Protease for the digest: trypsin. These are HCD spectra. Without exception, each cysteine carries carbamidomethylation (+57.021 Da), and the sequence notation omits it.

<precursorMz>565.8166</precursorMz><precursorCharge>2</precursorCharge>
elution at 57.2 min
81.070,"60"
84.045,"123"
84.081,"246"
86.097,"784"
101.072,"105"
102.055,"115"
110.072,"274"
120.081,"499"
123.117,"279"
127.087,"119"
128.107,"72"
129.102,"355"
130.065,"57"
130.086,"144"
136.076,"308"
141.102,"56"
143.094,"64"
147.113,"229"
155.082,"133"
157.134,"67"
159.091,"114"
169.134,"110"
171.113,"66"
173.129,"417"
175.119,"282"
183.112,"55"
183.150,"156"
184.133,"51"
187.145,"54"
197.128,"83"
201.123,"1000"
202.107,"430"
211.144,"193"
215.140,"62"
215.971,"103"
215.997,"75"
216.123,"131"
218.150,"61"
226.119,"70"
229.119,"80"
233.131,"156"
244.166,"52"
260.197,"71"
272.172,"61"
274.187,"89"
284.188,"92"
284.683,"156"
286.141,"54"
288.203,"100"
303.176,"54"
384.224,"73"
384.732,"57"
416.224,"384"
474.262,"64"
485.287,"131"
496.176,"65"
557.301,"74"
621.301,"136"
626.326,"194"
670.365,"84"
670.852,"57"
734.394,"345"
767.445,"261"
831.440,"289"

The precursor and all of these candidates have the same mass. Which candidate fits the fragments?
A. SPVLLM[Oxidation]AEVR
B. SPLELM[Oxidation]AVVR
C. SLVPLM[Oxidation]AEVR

Candidate C: SLVPLM[Oxidation]AEVR. Matched b and y ions per candidate: 5 for A, 2 for B and 8 for C.

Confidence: high, 99%
Assigned peaks:
| m/z | ion |
|---|---|
| 84.05 | immonium E-H2O |
| 86.10 | immonium L/I |
| 102.06 | immonium E |
| 173.13 | a2 |
| 175.12 | y1 |
| 183.11 | b2-H2O |
| 201.12 | b2 |
| 274.19 | y2 |
| 384.22 | y7-CH4SO^2 |
| 416.22 | y7^2 |
| 474.26 | y4 |
| 557.30 | precursor-NH3^2 |
| 621.30 | y5 |
| 734.39 | y6 |
| 767.45 | y7-CH4SO |
| 831.44 | y7 |